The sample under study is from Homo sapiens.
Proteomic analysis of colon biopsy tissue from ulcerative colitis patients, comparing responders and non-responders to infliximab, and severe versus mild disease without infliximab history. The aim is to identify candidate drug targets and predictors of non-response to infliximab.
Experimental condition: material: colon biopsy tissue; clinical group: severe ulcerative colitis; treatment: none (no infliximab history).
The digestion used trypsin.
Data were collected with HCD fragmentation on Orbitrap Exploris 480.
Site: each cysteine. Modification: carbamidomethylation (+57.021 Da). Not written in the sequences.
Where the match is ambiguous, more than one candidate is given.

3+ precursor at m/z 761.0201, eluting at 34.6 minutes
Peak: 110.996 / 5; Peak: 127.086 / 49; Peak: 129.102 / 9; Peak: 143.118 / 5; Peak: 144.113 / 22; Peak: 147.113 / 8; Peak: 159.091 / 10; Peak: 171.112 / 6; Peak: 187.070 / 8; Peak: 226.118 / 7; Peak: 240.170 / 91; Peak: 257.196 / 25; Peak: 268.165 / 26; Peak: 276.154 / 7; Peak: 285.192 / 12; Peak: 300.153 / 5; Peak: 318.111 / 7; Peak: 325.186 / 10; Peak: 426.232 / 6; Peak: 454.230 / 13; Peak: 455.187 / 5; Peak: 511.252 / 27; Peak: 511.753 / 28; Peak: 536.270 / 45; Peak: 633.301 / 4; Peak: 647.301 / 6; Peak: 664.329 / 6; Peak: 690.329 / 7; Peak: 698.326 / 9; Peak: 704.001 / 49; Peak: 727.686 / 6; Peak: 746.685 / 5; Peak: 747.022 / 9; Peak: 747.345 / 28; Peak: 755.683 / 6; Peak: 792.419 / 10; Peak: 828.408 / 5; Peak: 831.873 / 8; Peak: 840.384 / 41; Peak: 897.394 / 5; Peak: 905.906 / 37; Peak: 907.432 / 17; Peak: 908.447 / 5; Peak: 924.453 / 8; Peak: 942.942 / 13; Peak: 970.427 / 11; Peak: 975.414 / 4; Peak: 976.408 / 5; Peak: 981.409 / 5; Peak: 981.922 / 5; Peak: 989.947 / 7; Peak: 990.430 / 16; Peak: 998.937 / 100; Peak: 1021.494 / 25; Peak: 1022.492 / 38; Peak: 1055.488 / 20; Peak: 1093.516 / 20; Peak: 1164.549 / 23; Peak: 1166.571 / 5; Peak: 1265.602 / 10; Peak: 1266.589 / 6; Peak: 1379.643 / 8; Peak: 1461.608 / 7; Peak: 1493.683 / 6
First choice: KECLACRGAAAVFDMSYFGK 0.60
Explained peaks: 129.102 -> y1-H2O, 147.113 -> y1, 831.873 -> b15-H2O 2+, 840.384 -> y15 2+, 976.408 -> y8-H2O, 1093.516 -> y9, 1164.549 -> y10